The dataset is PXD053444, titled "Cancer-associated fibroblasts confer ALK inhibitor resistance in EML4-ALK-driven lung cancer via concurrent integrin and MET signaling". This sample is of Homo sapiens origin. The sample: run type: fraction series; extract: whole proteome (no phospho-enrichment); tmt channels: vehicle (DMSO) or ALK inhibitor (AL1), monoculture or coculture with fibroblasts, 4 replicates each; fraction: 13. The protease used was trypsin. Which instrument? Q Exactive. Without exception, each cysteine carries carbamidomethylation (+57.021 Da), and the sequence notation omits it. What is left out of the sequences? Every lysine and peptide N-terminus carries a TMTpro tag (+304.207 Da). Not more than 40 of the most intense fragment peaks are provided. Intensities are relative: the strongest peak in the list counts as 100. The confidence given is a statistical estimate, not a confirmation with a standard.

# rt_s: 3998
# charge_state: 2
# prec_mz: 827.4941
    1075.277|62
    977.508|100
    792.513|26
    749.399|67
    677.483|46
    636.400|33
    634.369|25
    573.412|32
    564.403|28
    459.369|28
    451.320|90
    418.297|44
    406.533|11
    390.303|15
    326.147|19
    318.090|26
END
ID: LSEDIDLLK
P(correct): 90%
Not ruled out: none in contention
Modifications: only the fixed ones; Theoretical neutral mass: 1652.9846 Da; Error: -6.6 ppm; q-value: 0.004; From protein: Centromere/kinetochore protein zw10 homolog (ZW10, O43264); Observed mass: 1652.974 Da; Order not fixed by the main ion series: S2-E3
Peak assignments:
a1+ 390.30
b1+ 418.30
y1+ 451.32
y2+ 564.40
b3+ 634.37
y3+ 677.48
b4+ 749.40
y4+ 792.51
b6+ 977.51